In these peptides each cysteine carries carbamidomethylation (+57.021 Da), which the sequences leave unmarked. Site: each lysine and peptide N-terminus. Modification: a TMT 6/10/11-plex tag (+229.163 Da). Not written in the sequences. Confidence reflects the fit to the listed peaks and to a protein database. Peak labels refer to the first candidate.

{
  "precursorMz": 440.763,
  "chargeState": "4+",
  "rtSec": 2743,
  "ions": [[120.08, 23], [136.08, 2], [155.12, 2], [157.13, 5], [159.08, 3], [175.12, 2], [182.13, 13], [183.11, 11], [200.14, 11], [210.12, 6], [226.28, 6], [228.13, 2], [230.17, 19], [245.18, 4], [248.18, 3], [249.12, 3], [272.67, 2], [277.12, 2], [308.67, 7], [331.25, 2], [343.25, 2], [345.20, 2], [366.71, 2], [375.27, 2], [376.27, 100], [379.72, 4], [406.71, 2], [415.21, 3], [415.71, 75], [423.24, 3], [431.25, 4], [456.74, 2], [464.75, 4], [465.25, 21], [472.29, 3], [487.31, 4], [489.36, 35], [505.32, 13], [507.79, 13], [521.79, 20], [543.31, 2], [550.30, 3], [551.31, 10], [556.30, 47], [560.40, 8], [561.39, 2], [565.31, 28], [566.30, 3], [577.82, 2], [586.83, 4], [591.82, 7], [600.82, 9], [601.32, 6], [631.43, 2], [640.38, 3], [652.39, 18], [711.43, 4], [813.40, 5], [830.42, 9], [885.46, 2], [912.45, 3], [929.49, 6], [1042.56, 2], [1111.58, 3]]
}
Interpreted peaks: 376.27 = y1 +K | 489.36 = y2 +L | 245.18 = y2^2 | 560.40 = y3 +A | 631.43 = y4 +A | 345.20 = b1 +D | 308.67 = b3^2 +RD | 830.42 = b5 +VD | 415.71 = b5^2 | 929.49 = b6 +V | 465.25 = b6^2 | 521.79 = b7^2 +L | 565.31 = b8^2 +S | 600.82 = b9^2 +A | 813.40 = b5-NH3 | 406.71 = b5-H2O^2 | 912.45 = b6-NH3 | 1111.58 = b8-H2O | 556.30 = b8-H2O^2 | 591.82 = b9-H2O^2 | 159.08 = internal SA | 230.17 = whole tag
Interpretation: DRDVDVLSAALK
Probability correct: 99%
Mods: only the fixed ones
Calculated mass: 1759.0245 Da
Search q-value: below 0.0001
Taxon: Homo sapiens
Order not fixed by the main ion series: R2-D3, V4-D5

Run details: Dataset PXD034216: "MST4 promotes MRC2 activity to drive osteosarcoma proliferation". Taxonomy: Homo sapiens. The sample: strain: SaOS-2; material: osteosarcoma cells; tmt mix: MST4 overexpression and empty vector control, three replicates each. The sample was digested using trypsin. Spectra were acquired by HCD fragmentation; the instrument was Orbitrap Fusion.